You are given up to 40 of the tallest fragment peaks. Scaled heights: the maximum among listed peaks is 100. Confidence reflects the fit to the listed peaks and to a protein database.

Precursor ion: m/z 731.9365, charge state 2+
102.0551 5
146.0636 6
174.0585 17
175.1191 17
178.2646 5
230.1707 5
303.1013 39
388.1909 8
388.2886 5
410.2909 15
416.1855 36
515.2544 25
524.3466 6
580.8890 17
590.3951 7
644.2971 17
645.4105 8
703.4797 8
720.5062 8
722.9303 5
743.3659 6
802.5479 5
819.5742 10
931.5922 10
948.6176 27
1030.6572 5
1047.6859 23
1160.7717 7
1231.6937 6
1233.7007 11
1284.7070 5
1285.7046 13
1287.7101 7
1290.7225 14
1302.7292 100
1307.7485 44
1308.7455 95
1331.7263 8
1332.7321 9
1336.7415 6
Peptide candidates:
  [Acetyl]-MELVEVLK[TMTpro]R	99%
Modifications: acetylation on the N-terminus and a TMTpro tag on K8
Calculated mass: 1461.8550 Da
Error: +2.4 ppm
Share of listed intensity explained: 50%
Bonds covered: 7 of 8
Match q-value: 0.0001
Source protein: NADH dehydrogenase [ubiquinone] 1 alpha subcomplex subunit 12 (Ndufa12, Q7TMF3)
Position in protein: 1-9
Measured neutral mass: 1461.858 Da
Residues whose order the peaks leave open: L7-K8
Ions assigned: 303.1013 = b2; 416.1855 = b3; 948.6176 = y5; 515.2544 = b4; 1047.6859 = y6; 175.1191 = y1; 174.0585 = b1; 580.8890 = y7 2+; 644.2971 = b5; 410.2909 = y4 2+; 819.5742 = y4; 931.5922 = y5-NH3; 720.5062 = y3; 703.4797 = y3-NH3; 645.4105 = y8 2+; 388.1909 = a3; 1160.7717 = y7; 590.3951 = y2-NH3; 146.0636 = a1; 524.3466 = y6 2+; 743.3659 = b6; 722.9303 = precursor-H2O 2+; 802.5479 = y4-NH3; 1030.6572 = y6-NH3; 102.0551 = imm(E)

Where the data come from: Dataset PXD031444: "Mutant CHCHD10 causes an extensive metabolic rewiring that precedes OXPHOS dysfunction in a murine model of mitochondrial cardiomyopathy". Sample: Mus musculus. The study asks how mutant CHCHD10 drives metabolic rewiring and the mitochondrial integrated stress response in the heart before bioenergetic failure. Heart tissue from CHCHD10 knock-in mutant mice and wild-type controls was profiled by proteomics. Digestion enzyme: trypsin. Recorded with HCD fragmentation (instrument: Orbitrap Fusion Lumos).